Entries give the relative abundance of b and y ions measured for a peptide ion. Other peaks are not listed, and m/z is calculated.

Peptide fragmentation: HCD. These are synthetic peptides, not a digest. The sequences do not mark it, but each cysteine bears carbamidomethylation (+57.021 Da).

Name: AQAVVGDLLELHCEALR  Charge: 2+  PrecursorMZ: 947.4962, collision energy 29
175.119:0.11 (y1+)
200.103:0.32 (b2+)
271.140:0.66 (b3+)
359.240:0.04 (y3+)
370.208:0.46 (b4+)
469.277:0.11 (b5+)
627.337:0.05 (y10++)
641.325:0.04 (b7+)
648.313:0.20 (y5+)
713.361:0.18 (y12++)
754.409:0.04 (b8+)
762.896:0.29 (y13++)
785.372:0.35 (y6+)
812.430:0.19 (y14++)
847.948:0.28 (y15++)
898.456:0.30 (y7+)
996.536:0.04 (b10+)
1027.499:0.37 (y8+)
1140.583:0.32 (y9+)
1253.667:0.23 (y10+)
1368.694:0.16 (y11+)
1425.715:1.00 (y12+)
1524.784:0.68 (y13+)
1623.852:0.12 (y14+)
1694.889:0.11 (y15+)

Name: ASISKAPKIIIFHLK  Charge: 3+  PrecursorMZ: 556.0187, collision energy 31
147.113:0.21 (y1+)
159.076:0.27 (b2+)
260.197:0.20 (y2+)
272.160:0.04 (b3+)
359.193:0.11 (b4+)
385.750:0.11 (y6++)
392.240:0.03 (b8++)
397.256:0.20 (y3+)
442.292:0.10 (y7++)
448.782:0.23 (b9++)
487.287:0.15 (b5+)
505.324:0.06 (b10++)
506.339:0.03 (y8++)
544.324:0.47 (y4+)
554.866:0.20 (y9++)
558.325:0.39 (b6+)
590.384:0.20 (y10++)
635.400:0.02 (b12++)
654.432:0.19 (y11++)
657.408:0.83 (y5+)
697.948:1.00 (y12++)
703.930:0.10 (b13++)
754.490:0.41 (y13++)
760.472:0.04 (b14++)
770.492:0.91 (y6+)
783.472:0.14 (b8+)
798.006:0.25 (y14++)
883.576:0.29 (y7+)
896.556:0.11 (b9+)
1011.671:0.03 (y8+)
1108.724:0.28 (y9+)
1179.761:0.07 (y10+)

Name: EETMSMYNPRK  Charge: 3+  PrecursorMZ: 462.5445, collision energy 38
147.113:0.18 (y1+)
259.092:0.08 (b2+)
339.190:0.08 (y5++)
400.267:0.57 (y3+)
404.710:0.09 (y6++)
448.226:0.16 (y7++)
513.747:0.03 (y8++)
514.310:0.51 (y4+)
564.270:0.03 (y9++)
677.373:1.00 (y5+)
808.413:0.29 (y6+)
895.445:0.65 (y7+)
1026.486:0.03 (y8+)

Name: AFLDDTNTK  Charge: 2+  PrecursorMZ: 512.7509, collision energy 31
147.113:0.02 (y1+)
219.113:0.44 (b2+)
248.160:0.06 (y2+)
332.197:0.01 (b3+)
362.203:0.07 (y3+)
403.698:0.03 (y7++)
463.251:0.17 (y4+)
477.232:0.02 (y8++)
578.278:0.23 (y5+)
693.305:0.72 (y6+)
806.389:1.00 (y7+)
953.457:0.03 (y8+)

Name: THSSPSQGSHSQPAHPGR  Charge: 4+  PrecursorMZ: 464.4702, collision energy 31
165.100:0.10 (y3++)
175.119:0.11 (y1+)
232.140:0.05 (y2+)
233.630:0.10 (y4++)
239.114:0.76 (b2+)
317.675:0.17 (y6++)
326.146:0.11 (b3+)
329.193:1.00 (y3+)
329.502:0.08 (y9+++)
358.513:0.03 (y10+++)
363.164:0.01 (b7++)
377.520:0.02 (y11+++)
391.675:0.03 (b8++)
413.178:0.11 (b4+)
425.220:0.05 (y8++)
449.217:0.06 (y13+++)
466.252:0.27 (y4+)
481.568:0.68 (y14+++)
493.749:0.14 (y9++)
510.231:0.02 (b5+)
510.578:0.13 (y15+++)
537.265:0.08 (y10++)
539.589:0.07 (y16+++)
547.237:0.03 (b11++)
565.776:0.17 (y11++)
585.275:0.01 (y17+++)
597.263:0.08 (b6+)
611.266:0.26 (b12++)
629.805:0.07 (y12++)
634.342:0.40 (y6+)
659.792:0.03 (b13++)
673.321:0.27 (y13++)
695.311:0.15 (b14++)
721.848:0.32 (y14++)
762.401:0.05 (y7+)
849.433:0.09 (y8+)
869.375:0.02 (b9+)

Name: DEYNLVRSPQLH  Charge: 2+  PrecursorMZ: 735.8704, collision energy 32
156.077:1.00 (y1+)
245.077:0.22 (b2+)
269.161:0.24 (y2+)
397.219:0.02 (y3+)
408.140:0.07 (b3+)
445.722:0.01 (b7++)
475.283:0.02 (y8++)
494.272:0.07 (y4+)
522.183:0.09 (b4+)
532.304:0.04 (y9++)
581.304:0.07 (y5+)
613.836:0.13 (y10++)
635.267:0.09 (b5+)
658.336:0.02 (b11++)
678.357:0.07 (y11++)
734.336:0.01 (b6+)
737.405:0.17 (y6+)
836.474:0.23 (y7+)
890.437:0.11 (b7+)
949.558:0.11 (y8+)
977.469:0.08 (b8+)
1063.601:0.14 (y9+)
1202.580:0.24 (b10+)
1226.664:0.04 (y10+)
1315.664:0.21 (b11+)

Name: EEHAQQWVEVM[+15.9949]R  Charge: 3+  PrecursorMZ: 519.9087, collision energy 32
175.119:0.12 (y1+)
322.154:0.04 (y2+)
396.151:0.10 (b3+)
421.223:0.24 (y3+)
455.196:0.03 (b7++)
467.188:0.12 (b4+)
550.265:1.00 (y4+)
595.247:0.24 (b5+)
649.334:0.57 (y5+)
723.306:0.72 (b6+)
835.413:0.13 (y6+)
909.385:0.21 (b7+)